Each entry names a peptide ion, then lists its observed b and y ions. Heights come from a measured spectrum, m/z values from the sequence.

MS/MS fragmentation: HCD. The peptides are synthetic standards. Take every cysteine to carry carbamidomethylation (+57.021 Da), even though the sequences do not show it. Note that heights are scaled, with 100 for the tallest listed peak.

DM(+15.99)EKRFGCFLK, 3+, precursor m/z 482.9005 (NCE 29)
147.11, 100 = y1
260.20, 22 = y2
263.07, 19 = b2
338.66, 5 = b5^2
392.11, 6 = b3
464.25, 21 = y7^2
520.72, 13 = b8^2
528.29, 44 = y8^2
567.30, 6 = y4
592.82, 72 = y9^2
594.25, 25 = b9^2
650.79, 18 = b10^2
666.33, 9 = y10^2
771.39, 5 = y6

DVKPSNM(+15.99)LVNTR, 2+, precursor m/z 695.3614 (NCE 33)
175.12, 4 = y1
215.10, 3 = b2
276.17, 3 = y2
343.20, 2 = b3
390.21, 6 = y3
440.25, 2 = b4
475.74, 1 = y8^2
489.28, 5 = y4
524.27, 42 = y9^2
527.28, 1 = b5
588.31, 38 = y10^2
602.36, 6 = y5
637.85, 9 = y11^2
749.40, 3 = y6
863.44, 4 = y7
950.47, 9 = y8
1000.51, 1 = b9
1047.53, 100 = y9
1175.62, 2 = y10

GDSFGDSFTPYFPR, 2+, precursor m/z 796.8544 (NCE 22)
173.06, 1 = b2
175.12, 2 = y1
260.09, 7 = b3
272.17, 37 = y2
407.16, 9 = b4
419.24, 12 = y3
464.18, 5 = b5
579.20, 11 = b6
582.30, 3 = y4
593.78, 1 = y10^2
666.24, 8 = b7
667.31, 14 = y11^2
679.36, 100 = y5
710.83, 10 = y12^2
780.40, 46 = y6
813.30, 13 = b8
914.35, 26 = b9
927.47, 24 = y7
1011.41, 1 = b10
1014.50, 25 = y8
1129.53, 14 = y9
1174.47, 4 = b11
1186.55, 35 = y10
1321.54, 10 = b12
1333.62, 2 = y11
1418.59, 1 = b13
1420.65, 1 = y12

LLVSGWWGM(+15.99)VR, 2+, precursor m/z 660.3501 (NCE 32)
175.12, 12 = y1
227.18, 100 = b2
326.24, 16 = b3
478.24, 34 = y4
664.32, 44 = y5
850.40, 16 = y6
907.42, 35 = y7
994.46, 94 = y8
1093.52, 52 = y9

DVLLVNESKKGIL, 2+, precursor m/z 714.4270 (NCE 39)
132.10, 2 = y1
215.10, 100 = b2
245.19, 2 = y2
328.19, 78 = b3
430.30, 19 = y4
441.27, 12 = b4
444.76, 4 = y8^2
494.30, 4 = y9^2
550.84, 2 = y10^2
558.40, 8 = y5
607.38, 2 = y11^2
645.43, 8 = y6
774.47, 3 = y7
888.51, 11 = y8
987.58, 8 = y9
1100.67, 2 = y10
1213.75, 1 = y11

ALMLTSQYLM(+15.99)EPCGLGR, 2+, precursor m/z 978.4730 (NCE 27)
175.12, 8 = y1
185.13, 22 = b2
232.14, 37 = y2
316.17, 55 = b3
345.22, 3 = y3
402.25, 12 = y4
429.25, 18 = b4
530.30, 11 = b5
562.28, 5 = y5
606.28, 3 = y10^2
659.33, 100 = y6
713.83, 4 = y12^2
745.39, 6 = b7
788.37, 35 = y7
820.89, 2 = y14^2
886.41, 4 = y15^2
908.45, 17 = b8
935.41, 45 = y8
1021.54, 7 = b9
1048.49, 42 = y9
1168.57, 6 = b10
1211.55, 45 = y10
1297.62, 7 = b11
1339.61, 19 = y11
1426.65, 40 = y12
1527.69, 31 = y13
1640.78, 5 = y14

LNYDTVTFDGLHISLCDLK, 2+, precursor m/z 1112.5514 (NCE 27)
228.13, 22 = b2
260.20, 25 = y2
607.27, 11 = b5
706.34, 14 = b6
735.37, 24 = y6
848.45, 17 = y7
859.94, 14 = y15^2
985.51, 100 = y8
998.99, 23 = y17^2
1056.01, 15 = y18^2
1155.62, 29 = y10
1270.65, 15 = y11
1417.71, 11 = y12
1518.76, 37 = y13
1576.76, 11 = b14
1617.83, 19 = y14

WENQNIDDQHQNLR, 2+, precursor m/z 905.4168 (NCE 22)
175.12, 12 = y1
288.20, 5 = y2
316.13, 5 = b2
402.25, 13 = y3
430.17, 4 = b3
530.30, 20 = y4
558.23, 12 = b4
667.36, 18 = y5
672.27, 6 = b5
747.86, 100 = y12^2
785.36, 17 = b6
795.42, 26 = y6
812.38, 17 = y13^2
818.36, 4 = b13^2
900.38, 20 = b7
910.45, 31 = y7
1015.41, 19 = b8
1025.48, 61 = y8
1252.60, 22 = y10
1280.53, 7 = b10
1380.66, 4 = y11
1408.59, 14 = b11
1494.70, 5 = y12
1635.71, 6 = b13

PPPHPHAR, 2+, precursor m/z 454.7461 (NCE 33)
175.12, 14 = y1
195.11, 9 = b2
240.64, 3 = y4^2
309.17, 26 = y5^2
332.17, 3 = b6^2
357.69, 22 = y6^2
383.21, 4 = y3
406.22, 100 = y7^2
429.22, 3 = b4
480.27, 53 = y4
617.33, 10 = y5
714.38, 58 = y6
734.37, 2 = b7
811.43, 21 = y7

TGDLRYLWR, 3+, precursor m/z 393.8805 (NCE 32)
159.08, 3 = b2
175.12, 13 = y1
274.10, 1 = b3
319.18, 1 = y4^2
361.20, 6 = y2
397.23, 3 = y5^2
410.22, 1 = b7^2
453.77, 100 = y6^2
474.28, 4 = y3
511.28, 11 = y7^2
539.79, 33 = y8^2
543.29, 1 = b5
637.35, 12 = y4
819.44, 1 = b7

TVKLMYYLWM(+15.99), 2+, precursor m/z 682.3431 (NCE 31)
166.05, 80 = y1
201.12, 6 = b2
329.22, 4 = b3
352.13, 100 = y2
442.30, 15 = b4
450.24, 1 = b7^2
465.22, 15 = y3
573.34, 10 = b5
582.29, 1 = y8^2
599.82, 1 = b9^2
628.28, 8 = y4
736.41, 12 = b6
791.34, 3 = y5
899.47, 16 = b7
1012.55, 20 = b8
1163.56, 7 = y8
1198.63, 4 = b9

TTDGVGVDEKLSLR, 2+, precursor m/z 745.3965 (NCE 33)
175.12, 4 = y1
203.10, 11 = b2
288.20, 2 = y2
318.13, 4 = b3
375.15, 19 = b4
375.24, 10 = y3
430.75, 1 = y7^2
474.22, 5 = b5
480.28, 1 = y8^2
488.32, 10 = y4
508.79, 17 = y9^2
531.24, 2 = b6
558.32, 7 = y10^2
586.84, 22 = y11^2
616.41, 10 = y5
630.31, 1 = b7
644.35, 16 = y12^2
694.87, 8 = y13^2
860.48, 38 = y7
959.55, 15 = y8
1016.57, 100 = y9
1115.64, 8 = y10
1172.66, 15 = y11
1287.69, 20 = y12

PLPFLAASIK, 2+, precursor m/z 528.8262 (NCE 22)
147.11, 2 = y1
211.14, 46 = b2
347.23, 1 = y3
418.27, 1 = y4
423.76, 79 = y8^2
480.30, 4 = y9^2
489.30, 2 = y5
568.35, 1 = b5
602.39, 3 = y6
639.39, 1 = b6
749.46, 3 = y7
846.51, 100 = y8
959.59, 2 = y9

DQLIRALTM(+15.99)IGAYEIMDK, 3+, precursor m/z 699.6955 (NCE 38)
147.11, 74 = y1
244.09, 100 = b2
262.14, 41 = y2
357.18, 23 = b3
393.18, 64 = y3
506.26, 49 = y4
626.36, 18 = b5
635.31, 11 = y5
697.40, 22 = b6
796.41, 20 = b14^2
798.37, 18 = y6
810.48, 26 = b7
869.41, 10 = y7
911.53, 32 = b8
1039.51, 20 = y9
1058.57, 34 = b9